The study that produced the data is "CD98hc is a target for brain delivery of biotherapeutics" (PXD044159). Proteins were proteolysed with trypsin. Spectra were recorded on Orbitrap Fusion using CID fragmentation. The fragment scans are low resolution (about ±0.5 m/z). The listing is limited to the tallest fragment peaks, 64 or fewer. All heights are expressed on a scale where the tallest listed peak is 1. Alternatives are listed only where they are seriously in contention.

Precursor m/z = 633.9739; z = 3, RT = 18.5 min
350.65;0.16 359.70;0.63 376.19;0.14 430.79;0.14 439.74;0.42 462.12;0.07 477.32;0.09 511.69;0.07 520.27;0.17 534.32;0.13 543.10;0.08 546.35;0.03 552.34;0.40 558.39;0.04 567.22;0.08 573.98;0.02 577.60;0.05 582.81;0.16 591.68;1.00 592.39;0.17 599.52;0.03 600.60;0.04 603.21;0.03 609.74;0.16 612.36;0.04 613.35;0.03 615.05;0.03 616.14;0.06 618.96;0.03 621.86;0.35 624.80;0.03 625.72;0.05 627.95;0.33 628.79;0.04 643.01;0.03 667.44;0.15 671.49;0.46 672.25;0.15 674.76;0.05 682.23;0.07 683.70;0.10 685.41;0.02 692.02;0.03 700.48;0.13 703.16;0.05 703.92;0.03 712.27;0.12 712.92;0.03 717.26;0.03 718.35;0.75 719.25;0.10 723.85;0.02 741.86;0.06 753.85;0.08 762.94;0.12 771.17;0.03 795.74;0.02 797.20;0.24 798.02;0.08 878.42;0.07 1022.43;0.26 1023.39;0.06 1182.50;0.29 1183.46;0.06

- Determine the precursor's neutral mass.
  1898.900 Da = 3 × (m/z − 1.00728).

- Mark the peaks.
    376.19 y1
  477.32 y2
  534.32 y3
  718.35 y5
  359.70 y5(2+)
  878.42 y6
  439.74 y6(2+)
  552.34 y8(2+)
  609.74 y9(2+)
  667.44 y10(2+)
  723.85 y11(2+)
  567.22 b5
  682.23 b6
  797.20 b7
  1022.43 b9
  511.69 b9(2+)
  1182.50 b10
  591.68 b10(2+)
  683.70 b12(2+)
  712.27 b13(2+)
  762.94 b14(2+)
  700.48 y5-H2O
  582.81 b10-H2O(2+)
  627.95 prec-H2O(3+)
  719.25 y5+i
  798.02 b7+i
  1023.39 b9+i
  1183.46 b10+i

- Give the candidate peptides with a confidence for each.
  HSQTIDDPQC[Carbamidomethyl]PSGTK[TMT6plex] 99%